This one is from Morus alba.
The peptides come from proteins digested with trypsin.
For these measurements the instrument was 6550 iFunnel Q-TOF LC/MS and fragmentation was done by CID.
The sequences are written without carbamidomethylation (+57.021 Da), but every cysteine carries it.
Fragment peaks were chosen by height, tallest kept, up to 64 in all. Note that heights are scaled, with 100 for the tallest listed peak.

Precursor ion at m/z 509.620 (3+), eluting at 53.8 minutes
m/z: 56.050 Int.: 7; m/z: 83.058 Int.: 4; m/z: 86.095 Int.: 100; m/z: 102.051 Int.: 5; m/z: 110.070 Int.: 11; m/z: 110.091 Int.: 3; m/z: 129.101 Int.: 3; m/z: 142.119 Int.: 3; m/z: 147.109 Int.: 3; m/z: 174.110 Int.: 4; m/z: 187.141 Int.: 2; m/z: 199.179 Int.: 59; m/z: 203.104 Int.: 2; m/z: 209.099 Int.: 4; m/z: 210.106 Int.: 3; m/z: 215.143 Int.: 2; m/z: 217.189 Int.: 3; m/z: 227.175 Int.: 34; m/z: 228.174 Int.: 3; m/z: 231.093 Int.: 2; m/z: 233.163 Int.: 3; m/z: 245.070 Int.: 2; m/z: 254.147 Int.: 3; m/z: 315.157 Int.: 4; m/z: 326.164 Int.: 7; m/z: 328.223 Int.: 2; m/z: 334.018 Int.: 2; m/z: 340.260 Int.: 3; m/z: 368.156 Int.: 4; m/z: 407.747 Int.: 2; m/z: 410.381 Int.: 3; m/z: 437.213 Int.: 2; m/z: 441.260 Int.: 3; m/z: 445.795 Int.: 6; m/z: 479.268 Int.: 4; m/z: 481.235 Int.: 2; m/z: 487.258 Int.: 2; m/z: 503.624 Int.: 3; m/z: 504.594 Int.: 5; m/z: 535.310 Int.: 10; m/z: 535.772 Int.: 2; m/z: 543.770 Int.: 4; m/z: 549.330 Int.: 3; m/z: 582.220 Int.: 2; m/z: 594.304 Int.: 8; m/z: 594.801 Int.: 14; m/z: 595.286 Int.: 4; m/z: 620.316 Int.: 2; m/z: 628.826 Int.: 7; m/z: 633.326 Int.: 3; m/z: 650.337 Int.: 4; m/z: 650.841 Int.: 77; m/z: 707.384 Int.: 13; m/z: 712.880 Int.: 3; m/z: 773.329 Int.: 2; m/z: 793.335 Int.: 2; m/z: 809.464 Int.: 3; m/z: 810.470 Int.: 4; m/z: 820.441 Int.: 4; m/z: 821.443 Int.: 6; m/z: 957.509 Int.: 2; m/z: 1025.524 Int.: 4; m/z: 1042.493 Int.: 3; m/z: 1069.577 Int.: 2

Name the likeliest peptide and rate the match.
ILITEHGLDTSSLK, probability 99%

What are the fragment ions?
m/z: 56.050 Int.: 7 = unknown; m/z: 83.058 Int.: 4 = unknown; m/z: 86.095 Int.: 100 = immonium L/I; m/z: 102.051 Int.: 5 = unknown; m/z: 110.070 Int.: 11 = immonium H; m/z: 110.091 Int.: 3 = unknown; m/z: 129.101 Int.: 3 = unknown; m/z: 142.119 Int.: 3 = unknown; m/z: 147.109 Int.: 3 = unknown; m/z: 174.110 Int.: 4 = unknown; m/z: 187.141 Int.: 2 = unknown; m/z: 199.179 Int.: 59 = a2; m/z: 203.104 Int.: 2 = unknown; m/z: 209.099 Int.: 4 = unknown; m/z: 210.106 Int.: 3 = unknown; m/z: 215.143 Int.: 2 = unknown; m/z: 217.189 Int.: 3 = unknown; m/z: 227.175 Int.: 34 = b2; m/z: 228.174 Int.: 3 = unknown; m/z: 231.093 Int.: 2 = unknown; m/z: 233.163 Int.: 3 = unknown; m/z: 245.070 Int.: 2 = unknown; m/z: 254.147 Int.: 3 = unknown; m/z: 315.157 Int.: 4 = unknown; m/z: 326.164 Int.: 7 = unknown; m/z: 328.223 Int.: 2 = internal LIT; m/z: 334.018 Int.: 2 = unknown; m/z: 340.260 Int.: 3 = b3; m/z: 368.156 Int.: 4 = internal TEH; m/z: 407.747 Int.: 2 = unknown; m/z: 410.381 Int.: 3 = unknown; m/z: 437.213 Int.: 2 = internal EHGL; m/z: 441.260 Int.: 3 = unknown; m/z: 445.795 Int.: 6 = unknown; m/z: 479.268 Int.: 4 = unknown; m/z: 481.235 Int.: 2 = unknown; m/z: 487.258 Int.: 2 = unknown; m/z: 503.624 Int.: 3 = unknown; m/z: 504.594 Int.: 5 = unknown; m/z: 535.310 Int.: 10 = y5; m/z: 535.772 Int.: 2 = unknown; m/z: 543.770 Int.: 4 = y10^2; m/z: 549.330 Int.: 3 = unknown; m/z: 582.220 Int.: 2 = unknown; m/z: 594.304 Int.: 8 = y11^2; m/z: 594.801 Int.: 14 = unknown; m/z: 595.286 Int.: 4 = unknown; m/z: 620.316 Int.: 2 = unknown; m/z: 628.826 Int.: 7 = unknown; m/z: 633.326 Int.: 3 = unknown; m/z: 650.337 Int.: 4 = y6; m/z: 650.841 Int.: 77 = y12^2; m/z: 707.384 Int.: 13 = y13^2; m/z: 712.880 Int.: 3 = unknown; m/z: 773.329 Int.: 2 = unknown; m/z: 793.335 Int.: 2 = unknown; m/z: 809.464 Int.: 3 = unknown; m/z: 810.470 Int.: 4 = unknown; m/z: 820.441 Int.: 4 = y8; m/z: 821.443 Int.: 6 = unknown; m/z: 957.509 Int.: 2 = y9; m/z: 1025.524 Int.: 4 = unknown; m/z: 1042.493 Int.: 3 = unknown; m/z: 1069.577 Int.: 2 = unknown

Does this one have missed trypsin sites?
No site was missed.